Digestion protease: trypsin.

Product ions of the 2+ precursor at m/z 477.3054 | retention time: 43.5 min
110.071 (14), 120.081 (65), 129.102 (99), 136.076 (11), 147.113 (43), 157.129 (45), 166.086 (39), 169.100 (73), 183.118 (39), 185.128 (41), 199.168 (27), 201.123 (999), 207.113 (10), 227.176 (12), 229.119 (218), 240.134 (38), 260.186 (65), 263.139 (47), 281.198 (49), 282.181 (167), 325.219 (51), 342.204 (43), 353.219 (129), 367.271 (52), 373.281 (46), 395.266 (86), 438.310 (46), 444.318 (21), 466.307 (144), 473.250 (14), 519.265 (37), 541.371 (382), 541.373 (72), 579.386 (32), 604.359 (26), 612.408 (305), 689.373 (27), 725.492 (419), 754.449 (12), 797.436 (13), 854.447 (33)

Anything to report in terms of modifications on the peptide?
Modifications to report: none.

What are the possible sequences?
DIIAPALIK
Reliability: 0.99

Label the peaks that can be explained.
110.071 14 none
120.081 65 none
129.102 99 y1-H2O
136.076 11 none
147.113 43 y1
157.129 45 none
166.086 39 none
169.100 73 none
183.118 39 none
185.128 41 internal IA
199.168 27 none
201.123 999 a2
207.113 10 none
227.176 12 internal II
229.119 218 b2
240.134 38 internal APA
260.186 65 none
263.139 47 none
281.198 49 none
282.181 167 internal IAP
325.219 51 none
342.204 43 b3
353.219 129 internal IAPA
367.271 52 none
373.281 46 y3
395.266 86 internal IIAP
438.310 46 none
444.318 21 y4
466.307 144 none
473.250 14 none
519.265 37 none
541.371 382 y5
541.373 72 none
579.386 32 none
604.359 26 none
612.408 305 y6
689.373 27 none
725.492 419 y7
754.449 12 none
797.436 13 none
854.447 33 none

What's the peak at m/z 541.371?
m/z: 541.371 | Ion: y5 | Description: the last 5 residues (PALIK), charge 1+

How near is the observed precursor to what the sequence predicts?
Error in ppm: +0.6 (calculated m/z 477.3051).